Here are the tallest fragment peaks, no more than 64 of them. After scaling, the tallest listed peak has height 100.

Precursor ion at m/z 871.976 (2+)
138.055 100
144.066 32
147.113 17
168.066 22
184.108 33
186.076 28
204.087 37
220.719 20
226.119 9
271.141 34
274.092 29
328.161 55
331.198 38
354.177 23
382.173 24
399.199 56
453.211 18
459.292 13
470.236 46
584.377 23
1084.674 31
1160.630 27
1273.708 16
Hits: {"[Carbamidomethyl]-VNGAAISQGVQTTKPSK": "leaning"}
Precursor neutral mass: 1741.937 Da
Fragment assignments:
- 147.113: y1
- 271.141: b2
- 328.161: b3
- 331.198: y3
- 382.173: b4-NH3
- 399.199: b4
- 453.211: b5-NH3
- 459.292: y4
- 470.236: b5
- 1160.630: y11
- 1273.708: y12

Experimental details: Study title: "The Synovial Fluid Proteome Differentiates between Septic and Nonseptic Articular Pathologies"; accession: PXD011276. The sample was sourced from Equus caballus. The sample: material: synovial fluid; health: osteoarthritis; extract: ProteoMiner low-abundance protein enrichment, on-bead tryptic digest. The peptides come from proteins digested with trypsin. Recorded on Q Exactive.